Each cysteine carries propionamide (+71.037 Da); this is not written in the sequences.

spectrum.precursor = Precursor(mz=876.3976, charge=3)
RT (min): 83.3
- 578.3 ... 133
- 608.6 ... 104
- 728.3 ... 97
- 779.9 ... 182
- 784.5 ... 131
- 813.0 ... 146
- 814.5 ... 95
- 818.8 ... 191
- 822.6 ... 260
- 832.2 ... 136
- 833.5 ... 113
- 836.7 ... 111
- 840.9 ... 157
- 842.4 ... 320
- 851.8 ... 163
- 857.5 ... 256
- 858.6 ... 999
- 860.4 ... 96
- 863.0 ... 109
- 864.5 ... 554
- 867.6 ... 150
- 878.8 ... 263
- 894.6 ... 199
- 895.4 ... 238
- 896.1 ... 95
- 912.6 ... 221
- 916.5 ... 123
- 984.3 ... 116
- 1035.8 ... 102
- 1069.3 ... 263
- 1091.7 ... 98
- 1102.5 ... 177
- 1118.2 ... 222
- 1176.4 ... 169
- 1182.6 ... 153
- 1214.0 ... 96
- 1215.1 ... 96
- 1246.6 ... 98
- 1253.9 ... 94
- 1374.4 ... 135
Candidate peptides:
#1 YYTAEDVNINTQDIAYM[+15.9949]QETTK (60%)
Neutral mass: 2626.171 Da
Labelled peaks:
- 578.3 ... 133 <?>
- 608.6 ... 104 <y10^2>
- 728.3 ... 97 <?>
- 779.9 ... 182 <y13^2>
- 784.5 ... 131 <?>
- 813.0 ... 146 <?>
- 814.5 ... 95 <a7>
- 818.8 ... 191 <?>
- 822.6 ... 260 <?>
- 832.2 ... 136 <?>
- 833.5 ... 113 <?>
- 836.7 ... 111 <y14^2>
- 840.9 ... 157 <?>
- 842.4 ... 320 <b7>
- 851.8 ... 163 <?>
- 857.5 ... 256 <?>
- 858.6 ... 999 <?>
- 860.4 ... 96 <?>
- 863.0 ... 109 <?>
- 864.5 ... 554 <?>
- 867.6 ... 150 <?>
- 878.8 ... 263 <?>
- 894.6 ... 199 <?>
- 895.4 ... 238 <?>
- 896.1 ... 95 <?>
- 912.6 ... 221 <?>
- 916.5 ... 123 <y7>
- 984.3 ... 116 <?>
- 1035.8 ... 102 <?>
- 1069.3 ... 263 <b9>
- 1091.7 ... 98 <y19-H2O^2>
- 1102.5 ... 177 <?>
- 1118.2 ... 222 <?>
- 1176.4 ... 169 <?>
- 1182.6 ... 153 <?>
- 1214.0 ... 96 <?>
- 1215.1 ... 96 <?>
- 1246.6 ... 98 <?>
- 1253.9 ... 94 <?>
- 1374.4 ... 135 <?>

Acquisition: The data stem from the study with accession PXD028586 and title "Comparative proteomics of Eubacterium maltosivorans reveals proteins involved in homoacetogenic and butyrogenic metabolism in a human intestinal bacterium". Species sampled: Eubacterium maltosivorans. Cells harvested at late exponential phase; in-stage-tip preparation with DTT reduction, acrylamide alkylation, on-tip trypsin digestion on C18 membranes; nanoLC-MS/MS on an LTQ-Orbitrap XL. Sample conditions: material: cells; time: late exponential phase. Digestion was done with trypsin. Ion dissociation was performed by CID. Low-resolution MS/MS; allow 0.5 m/z on fragment masses.